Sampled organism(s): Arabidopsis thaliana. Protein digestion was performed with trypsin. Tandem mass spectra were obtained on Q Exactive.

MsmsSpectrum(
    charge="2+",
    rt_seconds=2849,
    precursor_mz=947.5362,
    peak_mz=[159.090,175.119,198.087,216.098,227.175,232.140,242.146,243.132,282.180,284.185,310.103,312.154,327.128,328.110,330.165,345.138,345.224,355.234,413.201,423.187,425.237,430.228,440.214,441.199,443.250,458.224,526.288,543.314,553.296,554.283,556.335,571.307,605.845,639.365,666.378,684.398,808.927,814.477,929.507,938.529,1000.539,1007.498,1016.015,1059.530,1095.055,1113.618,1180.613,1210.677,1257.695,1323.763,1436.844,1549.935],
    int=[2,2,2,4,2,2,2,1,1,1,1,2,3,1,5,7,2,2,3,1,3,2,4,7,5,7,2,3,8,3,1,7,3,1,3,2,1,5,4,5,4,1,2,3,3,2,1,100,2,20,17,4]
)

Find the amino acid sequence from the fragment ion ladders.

The precursor ion (m/z 947.5362, charge 2+) has a neutral mass of 1893.058 Da.

y-ion series, C-terminus onward, starting at 19.018 (water plus a proton):
y1 175.119: +156.101 = R
y2 232.140: +57.021 = G
y3 345.224: +113.084 = L/I
y 814.477: +469.253 = a stretch that the mass alone does not identify
y 929.507: +115.030 = D
y 1000.539: +71.032 = A
y 1113.618: +113.079 = L/I
y 1210.677: +97.059 = P
y 1323.763: +113.086 = L/I
y 1436.844: +113.081 = L/I
y 1549.935: +113.091 = L/I
Delta mass, final y ion to intact peptide (MH+): 344.13 = a stretch that the mass alone does not identify

b ions in order from the N-terminus, measured from a proton (1.007):
b2 216.098: +215.091 = a gap that could be N + T, or Q + S
b3 345.138: +129.040 = E
b4 458.224: +113.086 = L/I
b5 571.307: +113.083 = L/I
b6 684.398: +113.091 = L/I

The steps fix [gap 215.091]ELLLPLAD[gap 469.253]LGR, where a mass stands for residues that they leave open. Mass does not tell L from I, so L stands for either.

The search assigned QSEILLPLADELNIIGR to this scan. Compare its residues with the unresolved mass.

215.091 = QS (calculated 215.091)
469.253 = ELNI (calculated 469.254)
Its calculated mass is 1893.057 Da, and the precursor gives 1893.058.

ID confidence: 0.99
Explained peaks:
- y1, 175.119
- b2-H2O, 198.087
- b2, 216.098
- internal IL, 227.175
- y2, 232.140
- internal EI, 243.132
- internal PLA, 282.180
- internal SEI-H2O, 312.154
- b3-H2O, 327.128
- b3-NH3, 328.110
- internal SEI, 330.165
- b3, 345.138
- y3, 345.224
- a4, 430.228
- b4-H2O, 440.214
- b4-NH3, 441.199
- internal SEIL, 443.250
- b4, 458.224
- a5, 543.314
- b5-H2O, 553.296
- b5-NH3, 554.283
- b5, 571.307
- y11++, 605.845
- b6-H2O, 666.378
- b6, 684.398
- y7, 814.477
- y8, 929.507
- precursor-H2O++, 938.529
- y9, 1000.539
- y10, 1113.618
- y11, 1210.677
- y12, 1323.763
- y13, 1436.844
- y14, 1549.935